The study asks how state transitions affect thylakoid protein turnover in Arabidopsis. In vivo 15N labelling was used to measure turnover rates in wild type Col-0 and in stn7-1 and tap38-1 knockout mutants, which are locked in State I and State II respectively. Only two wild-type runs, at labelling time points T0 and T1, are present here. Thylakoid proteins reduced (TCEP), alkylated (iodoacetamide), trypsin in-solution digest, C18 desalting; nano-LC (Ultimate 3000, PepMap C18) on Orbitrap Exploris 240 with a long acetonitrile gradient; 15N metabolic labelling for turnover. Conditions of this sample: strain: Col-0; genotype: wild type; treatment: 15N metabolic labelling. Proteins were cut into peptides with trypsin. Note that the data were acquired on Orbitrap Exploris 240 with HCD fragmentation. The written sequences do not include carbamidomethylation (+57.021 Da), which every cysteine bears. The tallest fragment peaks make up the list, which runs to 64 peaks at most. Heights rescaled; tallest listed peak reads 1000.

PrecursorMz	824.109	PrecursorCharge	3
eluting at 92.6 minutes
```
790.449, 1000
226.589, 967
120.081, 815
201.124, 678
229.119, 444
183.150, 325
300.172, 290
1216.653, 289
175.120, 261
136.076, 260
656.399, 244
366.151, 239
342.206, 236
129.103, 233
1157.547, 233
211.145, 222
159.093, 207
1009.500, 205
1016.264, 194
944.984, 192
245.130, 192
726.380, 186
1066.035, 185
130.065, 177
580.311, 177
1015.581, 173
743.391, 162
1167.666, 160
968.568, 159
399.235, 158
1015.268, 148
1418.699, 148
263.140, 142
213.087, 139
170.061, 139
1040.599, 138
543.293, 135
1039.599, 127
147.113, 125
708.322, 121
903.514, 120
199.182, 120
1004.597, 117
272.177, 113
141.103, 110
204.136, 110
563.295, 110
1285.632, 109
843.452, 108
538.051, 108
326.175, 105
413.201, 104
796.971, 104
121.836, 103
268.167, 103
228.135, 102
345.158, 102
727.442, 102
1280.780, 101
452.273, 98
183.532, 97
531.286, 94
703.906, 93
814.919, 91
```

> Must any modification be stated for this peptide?
Modifications to report: none.

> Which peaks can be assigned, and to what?
136.08 = imm(Y), 159.09 = imm(W), 175.12 = y1, 272.18 = a2, 300.17 = b2, 345.16 = int VMN, 399.24 = b3, 413.20 = int PIDS, 452.27 = y7++, 580.31 = y4, 743.39 = b6, 790.45 = y6, 814.92 = y14++, 903.51 = y7, 1004.60 = y8, 1216.65 = y10, 1418.70 = y12

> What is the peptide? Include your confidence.
  LWVMNVVPIDSPDTLPIIYER: 99%

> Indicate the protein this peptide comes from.
Probable methyltransferase PMT24 (At1g29470, Q6NPR7), residues 640 to 660 (not unique: other genes encoding it, 3).

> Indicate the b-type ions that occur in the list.
b2, b3 and b6.

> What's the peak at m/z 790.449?
Ion: y6. m/z: 790.449. Corresponds to the last 6 residues (PIIYER), charge 1+.

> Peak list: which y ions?
y1, y4, y6, y7, y8, y10, y12 and y14.